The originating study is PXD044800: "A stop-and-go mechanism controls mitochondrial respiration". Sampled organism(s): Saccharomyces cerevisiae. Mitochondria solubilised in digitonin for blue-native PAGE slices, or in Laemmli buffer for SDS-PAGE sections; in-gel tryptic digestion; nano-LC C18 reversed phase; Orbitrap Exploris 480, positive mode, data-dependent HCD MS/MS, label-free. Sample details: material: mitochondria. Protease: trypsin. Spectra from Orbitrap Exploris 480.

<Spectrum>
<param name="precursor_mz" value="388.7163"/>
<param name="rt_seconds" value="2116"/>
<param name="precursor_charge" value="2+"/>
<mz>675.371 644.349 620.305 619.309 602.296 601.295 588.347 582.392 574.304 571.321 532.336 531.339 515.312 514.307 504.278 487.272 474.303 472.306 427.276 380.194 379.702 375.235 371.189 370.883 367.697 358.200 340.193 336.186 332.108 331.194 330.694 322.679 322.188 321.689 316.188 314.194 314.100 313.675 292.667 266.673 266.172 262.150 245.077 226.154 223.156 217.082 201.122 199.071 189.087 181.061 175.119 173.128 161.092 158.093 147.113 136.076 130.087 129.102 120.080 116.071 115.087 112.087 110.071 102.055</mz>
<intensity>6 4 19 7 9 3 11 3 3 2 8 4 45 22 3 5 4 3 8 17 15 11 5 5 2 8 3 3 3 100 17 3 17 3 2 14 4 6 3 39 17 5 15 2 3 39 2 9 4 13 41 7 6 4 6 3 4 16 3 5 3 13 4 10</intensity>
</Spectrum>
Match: TSNVLSR
P(correct): 90%
Precursor error: -1.0 ppm
Bond coverage: 6 of 6
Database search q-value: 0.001
Measured neutral mass: 775.418 Da
Order not shown by the fragments: none
What each peak is: y(1) (175.12); immonium R-NH3 (112.09); y(5) (588.35); y(3) (375.24); a(2) (161.09); y(6) (675.37); y(2) (262.15); y(4) (474.30); b(2) (189.09); y(1)-NH3 (158.09); y(5)-NH3 (571.32)